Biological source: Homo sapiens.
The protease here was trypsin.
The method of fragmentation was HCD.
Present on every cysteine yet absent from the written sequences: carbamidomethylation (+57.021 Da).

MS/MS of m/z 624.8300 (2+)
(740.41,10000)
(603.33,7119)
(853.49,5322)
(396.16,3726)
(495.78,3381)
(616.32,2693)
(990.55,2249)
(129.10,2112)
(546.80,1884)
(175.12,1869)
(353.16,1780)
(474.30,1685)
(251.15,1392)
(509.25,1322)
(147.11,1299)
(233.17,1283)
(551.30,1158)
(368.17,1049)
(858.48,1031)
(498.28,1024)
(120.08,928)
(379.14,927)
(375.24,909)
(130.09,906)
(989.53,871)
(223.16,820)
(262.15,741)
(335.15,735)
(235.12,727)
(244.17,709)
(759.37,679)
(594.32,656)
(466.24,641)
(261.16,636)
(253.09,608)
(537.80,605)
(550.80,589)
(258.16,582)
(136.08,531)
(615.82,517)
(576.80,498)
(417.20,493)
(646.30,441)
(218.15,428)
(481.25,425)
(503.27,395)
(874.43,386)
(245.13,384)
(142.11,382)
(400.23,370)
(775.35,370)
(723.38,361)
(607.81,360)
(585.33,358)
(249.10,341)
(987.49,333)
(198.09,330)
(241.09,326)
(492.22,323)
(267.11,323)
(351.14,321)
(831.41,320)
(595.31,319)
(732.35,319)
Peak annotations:
- y_1, 175.12
- int(HL-CO), 223.16
- b_2-H2O, 241.09
- y_2-NH3, 245.13
- int(HE-H2O), 249.10
- int(HL), 251.15
- y_2, 262.15
- int(HE), 267.11
- a_3, 368.17
- y_3, 375.24
- b_3-NH3, 379.14
- b_3, 396.16
- y_4, 474.30
- a_4, 481.25
- b_4-NH3, 492.22
- y_8(2+), 495.78
- b_4, 509.25
- y_9-H2O(2+), 550.80
- parent-H2O(2+), 615.82
- parent-NH3(2+), 616.32
- b_5, 646.30
- y_6-NH3, 723.38
- y_6, 740.41
- b_6, 775.35
- y_7, 853.49
- b_7, 874.43
- b_8, 987.49
- y_8, 990.55
Peptide: [+43.0058]-SQHLHEVLSR 90%
Modified residues: carbamylation on the N-terminus
Formula: C52H85N19O17
Monoisotopic mass: 1247.6371 Da
Explained intensity: 56%
Source protein: DNA-directed RNA polymerase I subunit RPA1 (POLR1A, O95602)
Location: 1050-1059
Species: Homo sapiens
Observed mass: 1247.645 Da
Order taken from the database: S1-Q2